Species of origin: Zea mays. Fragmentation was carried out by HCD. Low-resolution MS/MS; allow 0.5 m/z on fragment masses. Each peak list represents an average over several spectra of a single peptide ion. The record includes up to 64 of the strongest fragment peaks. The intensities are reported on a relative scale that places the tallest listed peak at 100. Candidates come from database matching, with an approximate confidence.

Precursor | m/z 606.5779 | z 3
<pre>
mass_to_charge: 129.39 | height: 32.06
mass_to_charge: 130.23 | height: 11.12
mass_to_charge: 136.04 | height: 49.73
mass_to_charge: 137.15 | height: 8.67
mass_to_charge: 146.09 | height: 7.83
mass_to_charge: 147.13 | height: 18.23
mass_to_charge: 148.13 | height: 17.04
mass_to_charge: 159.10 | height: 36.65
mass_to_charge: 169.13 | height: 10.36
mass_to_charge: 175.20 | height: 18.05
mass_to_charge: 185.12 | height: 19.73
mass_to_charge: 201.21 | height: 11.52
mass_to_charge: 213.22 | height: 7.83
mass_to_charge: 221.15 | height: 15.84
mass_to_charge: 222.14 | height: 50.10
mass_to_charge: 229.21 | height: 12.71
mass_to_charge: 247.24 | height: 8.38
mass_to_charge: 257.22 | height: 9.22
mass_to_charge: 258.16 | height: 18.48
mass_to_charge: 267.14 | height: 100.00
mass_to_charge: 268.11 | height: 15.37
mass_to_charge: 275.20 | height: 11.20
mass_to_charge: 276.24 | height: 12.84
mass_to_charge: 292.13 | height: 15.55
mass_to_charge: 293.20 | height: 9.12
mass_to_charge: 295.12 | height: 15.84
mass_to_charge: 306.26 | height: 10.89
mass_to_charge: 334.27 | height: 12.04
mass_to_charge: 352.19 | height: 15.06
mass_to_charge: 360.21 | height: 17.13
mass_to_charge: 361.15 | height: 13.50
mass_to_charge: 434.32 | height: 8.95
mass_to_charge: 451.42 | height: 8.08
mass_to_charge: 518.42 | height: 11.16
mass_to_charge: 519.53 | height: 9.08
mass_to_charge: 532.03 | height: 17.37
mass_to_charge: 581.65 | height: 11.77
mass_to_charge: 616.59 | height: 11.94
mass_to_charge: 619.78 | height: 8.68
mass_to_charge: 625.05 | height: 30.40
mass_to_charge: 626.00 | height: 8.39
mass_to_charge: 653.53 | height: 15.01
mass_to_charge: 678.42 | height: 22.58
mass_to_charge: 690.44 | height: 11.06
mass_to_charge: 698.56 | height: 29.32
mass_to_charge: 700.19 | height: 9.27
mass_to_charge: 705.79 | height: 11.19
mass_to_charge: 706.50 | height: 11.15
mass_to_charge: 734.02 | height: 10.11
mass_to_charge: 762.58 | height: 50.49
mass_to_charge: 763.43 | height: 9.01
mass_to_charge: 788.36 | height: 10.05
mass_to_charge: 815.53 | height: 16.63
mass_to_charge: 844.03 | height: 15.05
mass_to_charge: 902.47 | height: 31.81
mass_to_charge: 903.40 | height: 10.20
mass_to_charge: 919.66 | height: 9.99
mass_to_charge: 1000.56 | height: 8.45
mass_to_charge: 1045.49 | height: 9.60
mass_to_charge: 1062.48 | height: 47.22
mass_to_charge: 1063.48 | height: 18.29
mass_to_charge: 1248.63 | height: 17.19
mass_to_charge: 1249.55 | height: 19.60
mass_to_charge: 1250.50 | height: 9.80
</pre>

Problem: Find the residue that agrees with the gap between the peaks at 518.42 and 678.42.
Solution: The distance between the peaks is 160.00, which fits the residue mass of cysteine (C) with carbamidomethylation, 160.03.

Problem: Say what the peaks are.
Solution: {"147.13": "y1", "275.20": "y2", "518.42": "y4", "678.42": "y5", "815.53": "y6", "902.47": "y7", "1062.48": "y8", "532.03": "y8++", "1248.63": "y9", "625.05": "y9++", "698.56": "y10++", "734.02": "y11++", "762.58": "y12++", "844.03": "y13++", "295.12": "b2", "352.19": "b3", "257.22": "y2-H2O", "258.16": "y2-NH3", "334.27": "b3-H2O", "267.14": "a2", "136.04": "immonium Y", "159.10": "immonium W", "903.40": "y7 isotope", "1063.48": "y8 isotope"}

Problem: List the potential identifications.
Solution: MYGAFWC(+57.02)SHC(+57.02)NEQK
Estimated probability: 99%

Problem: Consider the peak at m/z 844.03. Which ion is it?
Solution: What appears at m/z 844.03 is y13++, namely the last 13 residues (YGAFWCSHCNEQK), charge 2+.

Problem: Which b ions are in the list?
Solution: b2 and b3.